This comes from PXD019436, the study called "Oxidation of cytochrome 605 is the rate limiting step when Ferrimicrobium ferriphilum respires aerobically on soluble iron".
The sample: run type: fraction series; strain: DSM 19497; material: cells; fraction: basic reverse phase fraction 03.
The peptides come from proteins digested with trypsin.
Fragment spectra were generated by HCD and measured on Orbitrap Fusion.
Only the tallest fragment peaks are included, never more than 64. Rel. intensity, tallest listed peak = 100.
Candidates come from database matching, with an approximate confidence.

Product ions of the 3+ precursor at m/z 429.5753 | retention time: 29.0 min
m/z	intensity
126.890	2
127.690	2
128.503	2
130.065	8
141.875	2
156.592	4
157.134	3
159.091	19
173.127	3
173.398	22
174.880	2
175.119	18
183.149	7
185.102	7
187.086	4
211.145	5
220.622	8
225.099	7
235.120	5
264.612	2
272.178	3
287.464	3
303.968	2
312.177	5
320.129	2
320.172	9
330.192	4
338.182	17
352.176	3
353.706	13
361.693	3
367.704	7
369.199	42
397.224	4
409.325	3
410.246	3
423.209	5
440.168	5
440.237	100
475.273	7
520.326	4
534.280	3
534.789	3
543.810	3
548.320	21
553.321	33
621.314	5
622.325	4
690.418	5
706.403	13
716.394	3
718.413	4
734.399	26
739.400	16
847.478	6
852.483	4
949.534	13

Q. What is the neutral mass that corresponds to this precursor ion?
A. Neutral mass: 1285.704 Da; formula: (m/z − 1.00728) × 3.

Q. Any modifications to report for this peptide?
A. No, none to report.

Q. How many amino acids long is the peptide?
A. It has 11 residues.

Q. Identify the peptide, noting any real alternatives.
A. LSHPLWLAGHR
Confidence: almost certain, 99%

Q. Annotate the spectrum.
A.
m/z 156.592: y2++
m/z 159.091: imm(W)
m/z 173.127: a2
m/z 175.119: y1
m/z 183.149: internal PL-CO
m/z 185.102: y3++
m/z 211.145: internal PL
m/z 220.622: y4++
m/z 225.099: internal SH
m/z 235.120: internal HP
m/z 312.177: y2
m/z 320.172: b3-H2O
m/z 338.182: b3
m/z 352.176: y3-NH3
m/z 361.693: y6-NH3++
m/z 367.704: b6++
m/z 369.199: y3
m/z 397.224: internal PLW
m/z 423.209: y4-NH3
m/z 440.237: y4
m/z 475.273: y8++
m/z 520.326: a5
m/z 534.280: internal HPLW
m/z 548.320: b5
m/z 553.321: y5
m/z 706.403: a6
m/z 716.394: b6-H2O
m/z 734.399: b6
m/z 739.400: y6
m/z 847.478: b7
m/z 852.483: y7
m/z 949.534: y8

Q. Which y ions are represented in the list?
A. y1, y2, y3, y4, y5, y6, y7 and y8.